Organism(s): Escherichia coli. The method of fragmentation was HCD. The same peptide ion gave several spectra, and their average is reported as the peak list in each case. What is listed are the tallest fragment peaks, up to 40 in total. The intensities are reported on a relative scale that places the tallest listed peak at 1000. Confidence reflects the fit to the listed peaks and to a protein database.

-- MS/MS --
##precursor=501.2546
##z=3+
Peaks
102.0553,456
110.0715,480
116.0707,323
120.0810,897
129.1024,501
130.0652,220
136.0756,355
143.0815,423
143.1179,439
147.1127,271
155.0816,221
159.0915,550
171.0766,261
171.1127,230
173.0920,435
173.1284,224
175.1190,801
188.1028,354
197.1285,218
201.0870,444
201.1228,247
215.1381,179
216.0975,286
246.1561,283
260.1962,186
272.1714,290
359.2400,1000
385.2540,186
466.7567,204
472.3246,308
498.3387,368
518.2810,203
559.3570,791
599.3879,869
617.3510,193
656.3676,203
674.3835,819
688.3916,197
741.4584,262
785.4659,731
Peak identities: y1 (175.1190) | y2 (246.1561) | y3 (359.2400) | y4 (472.3246) | y5 (559.3570) | y6 (674.3835) | b2 (201.0870) | y6-H2O (656.3676) | a2 (173.0920) | immonium E (102.0553)
Best candidate: AEANEAELDSILAR [very strong, 99%]
Molecular formula: C62H104N18O25 | Monoisotopic mass: 1500.7420 Da | Explained intensity: 35% | Bonds covered: 7 of 13 | Protein match: Uronate isomerase (uxaC, P0A8G3) | Species: Escherichia coli | Residues whose order the peaks leave open: A1-E2, A3-L8